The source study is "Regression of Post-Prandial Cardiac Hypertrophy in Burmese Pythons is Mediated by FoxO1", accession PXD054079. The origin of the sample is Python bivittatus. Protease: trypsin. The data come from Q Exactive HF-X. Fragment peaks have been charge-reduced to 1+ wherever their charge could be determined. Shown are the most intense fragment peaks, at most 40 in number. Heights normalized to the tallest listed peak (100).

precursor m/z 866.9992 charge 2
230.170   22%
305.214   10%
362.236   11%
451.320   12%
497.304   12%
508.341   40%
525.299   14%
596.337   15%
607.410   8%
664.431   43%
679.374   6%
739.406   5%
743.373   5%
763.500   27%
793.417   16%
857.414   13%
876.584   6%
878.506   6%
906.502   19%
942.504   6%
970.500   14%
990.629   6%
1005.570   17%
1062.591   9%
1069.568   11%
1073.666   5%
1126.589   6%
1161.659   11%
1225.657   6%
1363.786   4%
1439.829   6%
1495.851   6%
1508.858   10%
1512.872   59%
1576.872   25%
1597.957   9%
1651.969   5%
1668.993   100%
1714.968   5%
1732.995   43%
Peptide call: [TMTpro]-GYAM[Oxidation]NIVGVGK[TMTpro]
Probability: 99%
Other possibilities: none
Formula: C65[13C]14H131N15[15N]4O21S
Backbone bonds with an ion: 10 of 10
Protein match: Myomesin-3 (MYOM3, A0A9F2N3M7)
Taxon: Python bivittatus
Observed mass: 1731.984 Da
Order not shown by the fragments: none
Fragment matches:
230.170   22% unassigned
305.214   10% whole tag
362.236   11% b1
451.320   12% y1
497.304   12% a2
508.341   40% y2
525.299   14% b2
596.337   15% b3
607.410   8% y3
664.431   43% y4
679.374   6% b4-CH4SO
739.406   5% unassigned
743.373   5% b4
763.500   27% y5
793.417   16% b5-CH4SO
857.414   13% b5
876.584   6% y6
878.506   6% unassigned
906.502   19% b6-CH4SO
942.504   6% a6
970.500   14% b6
990.629   6% y7
1005.570   17% b7-CH4SO
1062.591   9% b8-CH4SO
1069.568   11% b7
1073.666   5% y8-CH4SO
1126.589   6% b8
1161.659   11% b9-CH4SO
1225.657   6% b9
1363.786   4% unassigned
1439.829   6% unassigned
1495.851   6% unassigned
1508.858   10% unassigned
1512.872   59% unassigned
1576.872   25% unassigned
1597.957   9% unassigned
1651.969   5% unassigned
1668.993   100% unassigned
1714.968   5% unassigned
1732.995   43% precursor